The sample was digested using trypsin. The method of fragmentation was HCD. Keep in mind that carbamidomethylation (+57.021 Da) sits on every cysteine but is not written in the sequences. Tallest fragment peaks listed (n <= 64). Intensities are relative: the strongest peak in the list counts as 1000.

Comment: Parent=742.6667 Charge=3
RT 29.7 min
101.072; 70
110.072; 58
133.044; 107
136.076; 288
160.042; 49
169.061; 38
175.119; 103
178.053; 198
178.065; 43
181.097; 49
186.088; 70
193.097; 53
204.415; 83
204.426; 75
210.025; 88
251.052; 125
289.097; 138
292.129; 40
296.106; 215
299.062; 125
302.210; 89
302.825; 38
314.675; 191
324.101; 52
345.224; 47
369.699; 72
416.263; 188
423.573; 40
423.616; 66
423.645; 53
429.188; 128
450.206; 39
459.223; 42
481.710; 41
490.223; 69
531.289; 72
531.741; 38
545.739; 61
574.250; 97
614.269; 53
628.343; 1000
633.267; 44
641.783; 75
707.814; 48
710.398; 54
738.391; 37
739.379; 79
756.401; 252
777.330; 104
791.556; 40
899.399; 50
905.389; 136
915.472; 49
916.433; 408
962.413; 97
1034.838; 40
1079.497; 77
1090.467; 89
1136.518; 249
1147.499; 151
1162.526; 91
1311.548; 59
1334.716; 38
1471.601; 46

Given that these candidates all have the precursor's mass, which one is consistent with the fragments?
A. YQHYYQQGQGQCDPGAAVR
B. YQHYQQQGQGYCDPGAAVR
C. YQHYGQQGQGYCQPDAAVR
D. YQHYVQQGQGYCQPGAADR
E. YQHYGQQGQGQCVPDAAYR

YQHYGQQGQGYCQPDAAVR, listed as C. b and y ions matched in the spectrum: 6 for A, 6 for B, 21 for C, 5 for D and 14 for E.

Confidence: 99%
Fragment matches:
101.07,imm. Q
110.07,imm. H
133.04,imm. C(cam)
136.08,imm. Y
175.12,y1
186.09,int(GQ)
289.10,int(CQ)
292.13,b2
296.11,int(YC-CO)
314.68,y6 2+
324.10,int(YC)
345.22,y3
369.70,y7-H2O 2+
416.26,y4
429.19,b3
450.21,y8-NH3 2+
481.71,b8 2+
531.29,y5
531.74,y9-NH3 2+
545.74,b9 2+
574.25,b10 2+
628.34,y6
738.39,y7-H2O
739.38,y7-NH3
756.40,y7
777.33,b6
899.40,y16 2+
905.39,b7
916.43,y8
962.41,b8
1079.50,y9
1090.47,b9
1136.52,y10
1147.50,b10